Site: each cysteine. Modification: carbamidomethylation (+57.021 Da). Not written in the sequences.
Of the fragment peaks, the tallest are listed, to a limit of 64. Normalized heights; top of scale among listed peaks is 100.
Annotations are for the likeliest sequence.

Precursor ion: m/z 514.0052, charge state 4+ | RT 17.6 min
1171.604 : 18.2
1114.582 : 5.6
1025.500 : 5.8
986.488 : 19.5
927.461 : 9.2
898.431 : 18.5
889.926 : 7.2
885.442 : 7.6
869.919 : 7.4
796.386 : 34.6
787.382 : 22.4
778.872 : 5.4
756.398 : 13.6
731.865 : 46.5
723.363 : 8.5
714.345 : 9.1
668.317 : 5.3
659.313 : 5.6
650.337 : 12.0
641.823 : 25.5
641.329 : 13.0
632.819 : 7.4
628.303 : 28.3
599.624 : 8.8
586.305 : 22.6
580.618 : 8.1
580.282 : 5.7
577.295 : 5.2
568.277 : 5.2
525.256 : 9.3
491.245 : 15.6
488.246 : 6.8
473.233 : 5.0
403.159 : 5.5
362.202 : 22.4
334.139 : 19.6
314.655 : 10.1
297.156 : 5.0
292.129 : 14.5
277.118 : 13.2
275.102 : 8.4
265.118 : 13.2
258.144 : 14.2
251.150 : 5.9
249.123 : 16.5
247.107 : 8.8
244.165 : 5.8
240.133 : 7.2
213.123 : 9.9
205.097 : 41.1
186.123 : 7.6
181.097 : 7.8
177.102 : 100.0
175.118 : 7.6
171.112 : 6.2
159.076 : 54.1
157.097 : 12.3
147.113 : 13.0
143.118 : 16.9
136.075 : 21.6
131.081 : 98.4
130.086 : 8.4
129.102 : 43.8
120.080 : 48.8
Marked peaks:
* 147.11 = y1 +K
* 362.20 = y3 +SQ
* 491.25 = y4 +E
* 628.30 = y5 +H
* 314.66 = y5++
* 756.40 = y6 +K
* 885.44 = y7 +E
* 986.49 = y8 +T
* 1114.58 = y9 +K
* 1171.60 = y10 +G
* 586.31 = y10++
* 650.34 = y11++ +Q
* 731.87 = y12++ +Y
* 488.25 = y12+++
* 796.39 = y13++ +E
* 869.92 = y14++ +F
* 580.28 = y14+++
* 898.43 = y15++ +G
* 159.08 = b2 +SA
* 258.14 = b3 +V
* 889.93 = b16++
* 129.10 = y1-H2O
* 130.09 = y1-NH3
* 473.23 = y4-H2O
* 577.30 = y10-H2O++
* 641.33 = y11-H2O++
* 641.82 = y11-NH3++
* 787.38 = y13-H2O++
* 240.13 = b3-H2O
* 297.16 = b4-H2O
* 525.26 = b10-H2O++
* 131.08 = a2
* 143.12 = int AV-CO
* 157.10 = int VG
* 171.11 = int AV
* 177.10 = int GF-CO
* 186.12 = int GK
* 205.10 = int GF
* 249.12 = int FE-CO
* 277.12 = int FE
* 292.13 = int YQ
* 334.14 = int GFE
* 120.08 = imm(F)
* 136.08 = imm(Y)
* 580.62 = y14+++ isotope
Candidate peptides:
#1 SAVGFEYQGKTEKHESQK	99%
PTMs: none; Elemental formula: C89H137N25O31; Bonds covered: 16 of 17; Source protein: Src substrate cortactin (CTTN, Q14247); Protein positions: 209-226; Organism: Homo sapiens; Residues the ladder does not order: S1-A2

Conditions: organism=Homo sapiens. Sample conditions: clinical group: histologically normal; time: fetal; material: testis; extract: basic reversed-phase peptide fractionation; method: basic reversed-phase fractionation, LTQ Orbitrap Elite; fraction: 29. Digested with trypsin. The peptide ions were fragmented by HCD.